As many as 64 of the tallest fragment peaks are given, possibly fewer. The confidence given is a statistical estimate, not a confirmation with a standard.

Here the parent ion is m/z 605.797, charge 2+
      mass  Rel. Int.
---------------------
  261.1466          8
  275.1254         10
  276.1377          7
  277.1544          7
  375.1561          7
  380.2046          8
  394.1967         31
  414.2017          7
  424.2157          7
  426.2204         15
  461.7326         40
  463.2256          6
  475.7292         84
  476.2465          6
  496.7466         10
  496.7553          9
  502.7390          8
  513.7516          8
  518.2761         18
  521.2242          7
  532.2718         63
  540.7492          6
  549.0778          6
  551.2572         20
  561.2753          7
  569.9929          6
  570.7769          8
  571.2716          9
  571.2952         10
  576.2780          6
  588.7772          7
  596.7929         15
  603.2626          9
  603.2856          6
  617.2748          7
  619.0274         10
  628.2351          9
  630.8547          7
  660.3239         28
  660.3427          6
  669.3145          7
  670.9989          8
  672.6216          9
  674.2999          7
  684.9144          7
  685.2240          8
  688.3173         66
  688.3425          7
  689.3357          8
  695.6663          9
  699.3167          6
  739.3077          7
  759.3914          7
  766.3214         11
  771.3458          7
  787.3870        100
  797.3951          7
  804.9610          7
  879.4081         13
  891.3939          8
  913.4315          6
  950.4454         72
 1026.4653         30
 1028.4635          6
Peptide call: ALNDHHVYLE (99%)
Molecular formula: C54H79N15O17
Calculated mass: 1209.5778 Da
Share of listed intensity explained: 60%
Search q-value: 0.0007
Protein's organism: Mus musculus
Observed mass: 1209.579 Da
Fragment ions: b7 = 787.3870, b8²⁺ = 475.7292, b8 = 950.4454, b6 = 688.3173, b9²⁺ = 532.2718, b7²⁺ = 394.1967, y8 = 1026.4653, a6 = 660.3239, b5 = 551.2572, parent-H2O²⁺ = 596.7929, internal HH = 275.1254, y2 = 261.1466, a7 = 759.3914, y6 = 797.3951, b4 = 414.2017, y9-H2O²⁺ = 561.2753, b5²⁺ = 276.1377, y3 = 424.2157, internal YL = 277.1544, y5 = 660.3427

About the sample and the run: This sample is of Mus musculus origin. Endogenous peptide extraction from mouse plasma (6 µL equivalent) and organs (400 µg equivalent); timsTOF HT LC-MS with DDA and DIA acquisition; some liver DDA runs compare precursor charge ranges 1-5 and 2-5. Sample details: material: liver; extract: endogenous peptide extract. The peptides under study were measured in the absence of a protease digestion step. Mass spectrometer used: timsTOF HT.